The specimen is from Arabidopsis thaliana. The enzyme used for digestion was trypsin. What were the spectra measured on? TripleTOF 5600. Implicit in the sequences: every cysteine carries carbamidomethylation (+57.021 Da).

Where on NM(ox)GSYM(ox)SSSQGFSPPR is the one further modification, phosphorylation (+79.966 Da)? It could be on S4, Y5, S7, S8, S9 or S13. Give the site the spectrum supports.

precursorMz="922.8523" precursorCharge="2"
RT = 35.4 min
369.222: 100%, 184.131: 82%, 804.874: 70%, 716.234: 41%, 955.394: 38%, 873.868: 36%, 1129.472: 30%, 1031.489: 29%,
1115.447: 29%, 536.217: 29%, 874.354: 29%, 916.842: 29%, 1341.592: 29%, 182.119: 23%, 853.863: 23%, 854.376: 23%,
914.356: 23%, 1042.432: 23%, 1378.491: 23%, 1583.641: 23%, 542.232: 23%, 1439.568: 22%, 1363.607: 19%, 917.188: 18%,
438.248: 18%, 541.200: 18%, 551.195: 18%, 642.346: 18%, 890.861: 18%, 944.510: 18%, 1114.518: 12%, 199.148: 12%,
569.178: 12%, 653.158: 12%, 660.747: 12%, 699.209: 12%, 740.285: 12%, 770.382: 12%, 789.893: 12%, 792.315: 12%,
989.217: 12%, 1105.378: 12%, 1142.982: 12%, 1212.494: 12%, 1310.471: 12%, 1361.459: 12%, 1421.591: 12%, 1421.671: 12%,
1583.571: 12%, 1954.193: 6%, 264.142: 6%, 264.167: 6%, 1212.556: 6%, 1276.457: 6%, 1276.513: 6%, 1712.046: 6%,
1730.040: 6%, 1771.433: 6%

S13 accounts for y4 at 536.217 and b10 at 1105.378, which S9 cannot do. Ion(s) y4 at 536.217, y8 at 955.394 and b10 at 1105.378: match for S13, no match for S8. The site that agrees with y4 at 536.217, y8 at 955.394 and y9 at 1042.432 is S13 and not S7. Position of the modification: S13. Written out: NM(ox)GSYM(ox)SSSQGFS(ph)PPR.

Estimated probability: 0.99
Fragment annotation:
| m/z | ion |
|---|---|
| 369.222 | y3 |
| 438.248 | y4-H3PO4 |
| 536.217 | y4 |
| 551.195 | b5-H2O |
| 642.346 | y6-H3PO4 |
| 699.209 | b6-NH3 |
| 716.234 | b6 |
| 770.382 | y7-H3PO4 |
| 792.315 | y14^2 |
| 873.868 | precursor-H3PO4^2 |
| 914.356 | precursor-NH3^2 |
| 955.394 | y8 |
| 1031.489 | y10-H3PO4 |
| 1042.432 | y9 |
| 1105.378 | b10 |
| 1129.472 | y10 |
| 1212.494 | y11-CH4SO |
| 1276.513 | y11 |
| 1341.592 | y12-H3PO4 |
| 1378.491 | b13-H3PO4 |
| 1439.568 | y12 |
| 1583.641 | y14 |